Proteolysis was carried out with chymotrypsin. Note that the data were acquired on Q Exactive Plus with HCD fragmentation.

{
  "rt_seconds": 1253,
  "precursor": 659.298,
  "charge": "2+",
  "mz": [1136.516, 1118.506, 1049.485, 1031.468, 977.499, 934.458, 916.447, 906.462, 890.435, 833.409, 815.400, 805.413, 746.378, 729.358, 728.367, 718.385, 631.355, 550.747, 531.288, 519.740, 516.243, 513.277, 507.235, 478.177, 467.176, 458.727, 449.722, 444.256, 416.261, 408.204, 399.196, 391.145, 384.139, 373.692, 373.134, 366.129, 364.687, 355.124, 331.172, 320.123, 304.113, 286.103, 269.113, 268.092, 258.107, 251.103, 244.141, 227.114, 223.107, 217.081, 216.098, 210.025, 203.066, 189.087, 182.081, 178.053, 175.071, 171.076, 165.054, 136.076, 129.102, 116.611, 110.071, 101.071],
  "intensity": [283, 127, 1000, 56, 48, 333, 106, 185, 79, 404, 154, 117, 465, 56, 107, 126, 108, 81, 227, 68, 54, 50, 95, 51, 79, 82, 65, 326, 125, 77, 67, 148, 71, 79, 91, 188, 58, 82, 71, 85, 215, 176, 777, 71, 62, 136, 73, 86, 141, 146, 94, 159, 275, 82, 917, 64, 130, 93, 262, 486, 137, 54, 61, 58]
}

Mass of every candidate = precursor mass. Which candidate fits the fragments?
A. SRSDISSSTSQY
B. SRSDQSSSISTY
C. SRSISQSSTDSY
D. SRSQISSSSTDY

It is C, SRSISQSSTDSY. Ion types: b and y; matched: 4 for A, 4 for B, 13 for C and 7 for D.

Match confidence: 0.99
Peaks accounted for: {"immonium Q": 101.07, "immonium Y": 136.08, "int. ST-H2O": 171.08, "int. SS": 175.07, "y(1)": 182.08, "int. ST": 189.09, "int. DS": 203.07, "int. SQ": 216.10, "int. TD": 217.08, "b(2)-NH3": 227.11, "b(2)": 244.14, "y(2)-H2O": 251.10, "y(2)": 269.11, "int. STD-H2O": 286.10, "int. STD": 304.11, "b(3)": 331.17, "b(7)-H2O++": 364.69, "y(3)-H2O": 366.13, "b(7)++": 373.69, "y(3)": 384.14, "int. SSTD": 391.15, "b(8)-H2O++": 408.20, "a(4)": 416.26, "b(4)": 444.26, "b(9)-H2O++": 458.73, "y(4)-H2O": 467.18, "b(5)-H2O": 513.28, "b(10)-H2O++": 516.24, "b(5)": 531.29, "a(7)": 718.39, "b(7)-H2O": 728.37, "b(7)-NH3": 729.36, "b(7)": 746.38, "a(8)": 805.41, "b(8)-H2O": 815.40, "b(8)": 833.41, "a(9)": 906.46, "b(9)-H2O": 916.45, "b(9)": 934.46, "b(10)-H2O": 1031.47, "b(10)": 1049.49, "b(11)-H2O": 1118.51, "b(11)": 1136.52}